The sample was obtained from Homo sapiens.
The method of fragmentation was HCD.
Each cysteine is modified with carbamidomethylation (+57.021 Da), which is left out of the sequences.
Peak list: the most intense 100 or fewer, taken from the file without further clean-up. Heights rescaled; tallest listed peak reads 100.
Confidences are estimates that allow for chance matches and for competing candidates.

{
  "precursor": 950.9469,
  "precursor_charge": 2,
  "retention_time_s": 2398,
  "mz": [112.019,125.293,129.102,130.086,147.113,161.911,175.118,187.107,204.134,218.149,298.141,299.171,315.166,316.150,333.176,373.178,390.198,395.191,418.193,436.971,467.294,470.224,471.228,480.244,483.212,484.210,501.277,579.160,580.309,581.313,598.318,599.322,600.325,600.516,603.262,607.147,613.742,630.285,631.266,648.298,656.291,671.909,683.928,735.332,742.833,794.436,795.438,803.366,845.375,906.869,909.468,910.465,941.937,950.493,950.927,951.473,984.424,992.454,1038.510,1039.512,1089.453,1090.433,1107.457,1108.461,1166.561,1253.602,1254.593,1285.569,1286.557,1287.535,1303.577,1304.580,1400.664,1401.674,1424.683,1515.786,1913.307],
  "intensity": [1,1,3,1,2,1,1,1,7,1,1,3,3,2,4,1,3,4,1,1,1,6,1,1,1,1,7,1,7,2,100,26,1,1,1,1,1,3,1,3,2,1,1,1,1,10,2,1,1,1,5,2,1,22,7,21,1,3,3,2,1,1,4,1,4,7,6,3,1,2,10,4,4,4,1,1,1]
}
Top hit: SDLGQFSQEDPVPPAEGK
Probability: 99%
Alternative assignments: none in contention
Mods: none | Formula: C82H125N21O31 | Precursor mass error: -3.0 ppm | Bond coverage: 11 of 17
Labelled peaks:
  147.113 y1
  204.134 y2
  333.176 y3
  598.318 y6
  794.436 y8
  909.468 y9
  1038.510 y10
  1166.561 y11
  1253.602 y12
  1400.664 y13
  316.150 b3
  648.298 b6
  735.332 b7
  1107.457 b10
  1303.577 b12
  129.102 y1-H2O
  130.086 y1-NH3
  187.107 y2-NH3
  315.166 y3-H2O
  580.309 y6-H2O
  298.141 b3-H2O
  630.285 b6-H2O
  631.266 b6-NH3
  845.375 b8-H2O
  1089.453 b10-H2O
  1090.433 b10-NH3
  1285.569 b12-H2O
  941.937 precursor-H2O^2
  299.171 int. LGQ
  395.191 int. PPAE
  581.313 y6-H2O isotope
  599.322 y6 isotope
  600.325 y6 2nd isotope
  795.438 y8 isotope
  910.465 y9 isotope
  1039.512 y10 isotope
  1108.461 b10 isotope
  1304.580 b12 isotope
  1401.674 y13 isotope